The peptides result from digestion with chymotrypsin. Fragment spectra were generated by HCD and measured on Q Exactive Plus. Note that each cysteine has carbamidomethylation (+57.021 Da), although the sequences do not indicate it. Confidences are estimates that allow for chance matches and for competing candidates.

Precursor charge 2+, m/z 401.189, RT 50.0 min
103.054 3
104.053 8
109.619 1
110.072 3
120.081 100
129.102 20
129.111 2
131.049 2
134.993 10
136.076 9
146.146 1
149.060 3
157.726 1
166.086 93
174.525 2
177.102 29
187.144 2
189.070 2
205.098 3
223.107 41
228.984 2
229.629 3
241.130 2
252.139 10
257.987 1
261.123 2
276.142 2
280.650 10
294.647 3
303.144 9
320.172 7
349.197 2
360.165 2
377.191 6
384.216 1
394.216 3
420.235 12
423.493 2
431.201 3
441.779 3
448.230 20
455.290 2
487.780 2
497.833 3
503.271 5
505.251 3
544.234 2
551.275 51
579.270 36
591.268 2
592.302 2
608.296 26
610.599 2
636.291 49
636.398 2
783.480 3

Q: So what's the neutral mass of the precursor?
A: First m/z − 1.00728, then × 2: 800.363 Da.

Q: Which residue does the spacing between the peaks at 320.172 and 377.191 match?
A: The spacing comes out at 57.019. That corresponds to glycine (G), residue mass 57.021.

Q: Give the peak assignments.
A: 166.086 y1+ | 223.107 y2+ | 320.172 b2+ | 377.191 b3+ | 448.230 b4+ | 579.270 b5+ | 636.291 b6+ | 205.098 y2-H2O+ | 303.144 b2-NH3+ | 360.165 b3-NH3+ | 431.201 b4-NH3+ | 349.197 a3+ | 420.235 a4+ | 551.275 a5+ | 608.296 a6+ | 189.070 internal-MG | 104.053 M immonium | 120.081 F immonium | 136.076 Y immonium

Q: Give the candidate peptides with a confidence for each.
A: YRGAMGF (almost certain, 99%)

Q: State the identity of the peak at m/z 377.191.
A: The peak at m/z 377.191 belongs to b3+, i.e. the first 3 residues (YRG), charge 1+.